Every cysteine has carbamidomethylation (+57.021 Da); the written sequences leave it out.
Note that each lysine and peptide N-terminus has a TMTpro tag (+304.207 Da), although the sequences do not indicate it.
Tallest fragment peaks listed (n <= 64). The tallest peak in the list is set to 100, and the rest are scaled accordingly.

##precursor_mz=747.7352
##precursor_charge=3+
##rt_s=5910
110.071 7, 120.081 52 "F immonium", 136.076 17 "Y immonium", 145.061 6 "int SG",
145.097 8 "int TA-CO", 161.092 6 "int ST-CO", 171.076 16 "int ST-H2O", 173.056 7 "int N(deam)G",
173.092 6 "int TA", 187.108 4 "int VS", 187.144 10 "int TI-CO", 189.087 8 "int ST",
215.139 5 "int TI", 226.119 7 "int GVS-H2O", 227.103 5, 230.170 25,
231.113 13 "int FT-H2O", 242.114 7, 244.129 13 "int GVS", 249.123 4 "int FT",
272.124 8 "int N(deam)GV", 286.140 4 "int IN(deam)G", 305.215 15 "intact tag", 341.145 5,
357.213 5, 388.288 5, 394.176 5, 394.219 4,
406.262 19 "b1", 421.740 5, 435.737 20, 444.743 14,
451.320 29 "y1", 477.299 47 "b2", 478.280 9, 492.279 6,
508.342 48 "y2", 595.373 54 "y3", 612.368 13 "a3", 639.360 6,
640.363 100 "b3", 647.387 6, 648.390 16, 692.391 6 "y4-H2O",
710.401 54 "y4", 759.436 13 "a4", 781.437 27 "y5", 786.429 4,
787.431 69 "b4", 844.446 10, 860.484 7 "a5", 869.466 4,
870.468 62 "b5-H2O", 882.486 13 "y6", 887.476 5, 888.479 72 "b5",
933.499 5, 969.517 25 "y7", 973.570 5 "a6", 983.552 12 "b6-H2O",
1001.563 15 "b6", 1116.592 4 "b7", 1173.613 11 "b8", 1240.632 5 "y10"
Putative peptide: TAYFTIN(deam)GVSTADSGK - confident, 99%
Elemental formula: C87[13C]14H159N19[15N]4O33; Precursor mass error: +0.7 ppm; Explained intensity: 84%; Bonds covered: 15 of 15; Protein: Myomesin-1 (MYOM1, P52179); Position in protein: 1628-1643; Precursor neutral mass: 2240.184 Da; Order taken from the database: none

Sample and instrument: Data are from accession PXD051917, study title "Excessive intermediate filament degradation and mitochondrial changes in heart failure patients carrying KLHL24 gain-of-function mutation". Species: Homo sapiens. Cleavage enzyme: trypsin. Peptides were fragmented with HCD and the spectra were recorded on Orbitrap Exploris 480.